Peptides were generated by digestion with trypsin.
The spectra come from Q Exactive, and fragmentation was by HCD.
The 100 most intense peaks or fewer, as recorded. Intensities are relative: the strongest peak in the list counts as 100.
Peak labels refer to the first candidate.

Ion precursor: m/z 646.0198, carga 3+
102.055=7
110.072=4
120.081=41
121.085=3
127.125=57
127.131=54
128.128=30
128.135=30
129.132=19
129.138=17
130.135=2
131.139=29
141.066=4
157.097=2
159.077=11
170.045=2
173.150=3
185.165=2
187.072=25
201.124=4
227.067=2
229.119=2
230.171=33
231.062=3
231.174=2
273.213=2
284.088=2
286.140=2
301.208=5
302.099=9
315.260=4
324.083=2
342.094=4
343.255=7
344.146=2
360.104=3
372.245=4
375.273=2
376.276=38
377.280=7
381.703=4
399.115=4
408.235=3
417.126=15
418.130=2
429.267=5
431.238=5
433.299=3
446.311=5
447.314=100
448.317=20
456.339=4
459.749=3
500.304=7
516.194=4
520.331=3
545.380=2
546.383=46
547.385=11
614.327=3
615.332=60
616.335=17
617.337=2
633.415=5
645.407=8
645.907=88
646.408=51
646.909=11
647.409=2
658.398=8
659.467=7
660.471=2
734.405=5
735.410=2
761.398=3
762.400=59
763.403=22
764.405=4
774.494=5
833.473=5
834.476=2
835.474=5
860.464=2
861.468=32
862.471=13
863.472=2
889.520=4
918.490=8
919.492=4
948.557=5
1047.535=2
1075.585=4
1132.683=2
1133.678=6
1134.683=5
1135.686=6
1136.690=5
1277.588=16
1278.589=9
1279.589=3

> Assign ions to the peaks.
102.055 → imm(E)
120.081 → imm(F)
121.085 → imm(F) 13C
127.125 → reporter ion
127.131 → reporter ion
128.128 → reporter ion
128.135 → reporter ion
129.132 → reporter ion
129.138 → reporter ion
130.135 → reporter ion
131.139 → reporter ion
157.097 → int. VG
159.077 → int. AD-28
187.072 → int. AD
201.124 → int. DL-28
229.119 → int. DL
230.171 → intact tag
231.062 → int. DD
231.174 → intact tag 13C
273.213 → a1
284.088 → int. GED-18
286.140 → int. VGE
301.208 → b1
302.099 → int. GED
342.094 → int. EDD-18
344.146 → int. DDL
360.104 → int. EDD
372.245 → b2
376.276 → y1
377.280 → y1 13C
417.126 → int. GEDD
418.130 → int. GEDD 13C
429.267 → b3
447.314 → y2
448.317 → y2 13C
500.304 → b4
546.383 → y3
547.385 → y3 13C
615.332 → b5
616.335 → b5 13C
617.337 → b5 13C2
659.467 → y4
660.471 → y4 13C
734.405 → a6
735.410 → a6 13C
762.400 → b6
763.403 → b6 13C
764.405 → b6 13C2
774.494 → y5
833.473 → a7
834.476 → a7 13C
861.468 → b7
862.471 → b7 13C
863.472 → b7 13C2
889.520 → y6
918.490 → b8
919.492 → b8 13C
1047.535 → b9
1075.585 → y8
1277.588 → b11
1278.589 → b11 13C
1279.589 → b11 13C2

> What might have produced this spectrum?
#1 (tmt)-AAGADFVGEDDLVAK(tmt) [0.99]

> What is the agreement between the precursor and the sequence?
The m/z should be 646.0191 in theory, so the error is +1.1 ppm.

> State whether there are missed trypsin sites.
The peptide contains none.

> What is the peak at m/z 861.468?
m/z 861.468 represents b7, namely the first 7 residues (AAGADFV), charge 1+.

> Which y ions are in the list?
y1, y2, y3, y4, y5, y6 and y8.